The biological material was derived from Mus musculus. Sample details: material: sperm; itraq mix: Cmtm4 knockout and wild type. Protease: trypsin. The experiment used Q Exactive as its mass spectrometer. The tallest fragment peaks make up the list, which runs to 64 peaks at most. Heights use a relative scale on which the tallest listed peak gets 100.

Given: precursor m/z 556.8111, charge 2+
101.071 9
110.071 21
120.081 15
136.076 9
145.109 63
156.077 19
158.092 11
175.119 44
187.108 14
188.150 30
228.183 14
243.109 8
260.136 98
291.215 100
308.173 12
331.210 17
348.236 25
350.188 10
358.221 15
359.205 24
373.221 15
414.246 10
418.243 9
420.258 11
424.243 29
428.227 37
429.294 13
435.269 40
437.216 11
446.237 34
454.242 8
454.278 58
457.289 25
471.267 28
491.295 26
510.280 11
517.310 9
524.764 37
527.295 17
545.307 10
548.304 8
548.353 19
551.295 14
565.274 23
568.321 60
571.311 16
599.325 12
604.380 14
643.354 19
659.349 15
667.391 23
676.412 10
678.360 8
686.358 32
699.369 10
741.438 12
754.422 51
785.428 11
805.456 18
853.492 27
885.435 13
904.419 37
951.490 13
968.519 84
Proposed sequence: (itraq4)-DVSVNYK(itraq4)
Confidence: firm
PTMs: an iTRAQ 4-plex tag on the N-terminus and an iTRAQ 4-plex tag on K7 | Backbone bonds with an ion: 6 of 6 | From protein: Sulfide:quinone oxidoreductase, mitochondrial (Sqor, Q9R112) | Order not fixed by the main ion series: none
Fragment assignments: immonium Y = 136.076, whole tag = 145.109, b1+ = 260.136, y1+ = 291.215, a2+ = 331.210, b2+ = 359.205, a3+ = 418.243, b3-H2O+ = 428.227, b3+ = 446.237, y2+ = 454.278, a4+ = 517.310, b4-H2O+ = 527.295, b4+ = 545.307, prec-NH3++ = 548.304, y3-NH3+ = 551.295, y3+ = 568.321, b5+ = 659.349, y4+ = 667.391, y5+ = 754.422, y6+ = 853.492